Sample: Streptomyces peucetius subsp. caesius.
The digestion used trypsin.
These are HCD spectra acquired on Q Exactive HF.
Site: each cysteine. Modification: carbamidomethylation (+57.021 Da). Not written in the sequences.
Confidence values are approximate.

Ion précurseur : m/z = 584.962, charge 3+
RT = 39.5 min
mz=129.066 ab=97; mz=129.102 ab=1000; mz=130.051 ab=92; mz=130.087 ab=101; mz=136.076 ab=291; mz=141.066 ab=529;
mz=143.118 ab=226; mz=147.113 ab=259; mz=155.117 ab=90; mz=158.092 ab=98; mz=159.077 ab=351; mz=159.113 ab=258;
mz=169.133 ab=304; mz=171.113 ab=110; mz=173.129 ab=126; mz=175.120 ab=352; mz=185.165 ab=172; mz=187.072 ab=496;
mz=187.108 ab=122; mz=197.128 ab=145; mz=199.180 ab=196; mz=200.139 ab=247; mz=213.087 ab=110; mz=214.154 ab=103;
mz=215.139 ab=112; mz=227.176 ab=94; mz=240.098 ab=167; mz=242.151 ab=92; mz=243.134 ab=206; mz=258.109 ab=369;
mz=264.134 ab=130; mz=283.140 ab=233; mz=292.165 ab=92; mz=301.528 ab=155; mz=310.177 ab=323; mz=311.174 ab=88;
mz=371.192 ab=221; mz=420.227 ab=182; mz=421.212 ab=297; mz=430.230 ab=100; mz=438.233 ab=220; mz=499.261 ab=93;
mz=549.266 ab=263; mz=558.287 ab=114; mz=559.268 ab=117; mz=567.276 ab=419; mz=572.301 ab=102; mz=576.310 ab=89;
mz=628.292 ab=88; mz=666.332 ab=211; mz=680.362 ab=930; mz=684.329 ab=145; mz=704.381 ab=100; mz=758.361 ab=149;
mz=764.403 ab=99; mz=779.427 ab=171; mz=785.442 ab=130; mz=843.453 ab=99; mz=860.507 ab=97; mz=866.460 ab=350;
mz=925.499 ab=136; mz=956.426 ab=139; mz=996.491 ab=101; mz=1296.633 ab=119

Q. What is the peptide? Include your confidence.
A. ADAAKTEAESVLEQYK
Assignment confidence: very high, 99%

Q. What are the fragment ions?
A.
129.10 → y1-H2O
680.36 → y5
187.07 → b2
567.28 → y4
258.11 → b3
159.08 → a2
866.46 → y7
310.18 → y2
421.21 → y3-NH3
136.08 → Y immonium
549.27 → y4-H2O
147.11 → y1
159.11 → int(SV-CO)
200.14 → int(AK)
371.19 → int(LEQ)
438.23 → y3
243.13 → int(LE)
420.23 → y3-H2O
779.43 → y6
240.10 → b3-H2O
758.36 → b8
956.43 → b10-H2O
187.11 → int(SV)
1296.63 → y11
558.29 → b6
215.14 → int(LE-CO)
130.09 → y1-NH3
430.23 → int(AKTE)
499.26 → y13(3+)
292.17 → y2-H2O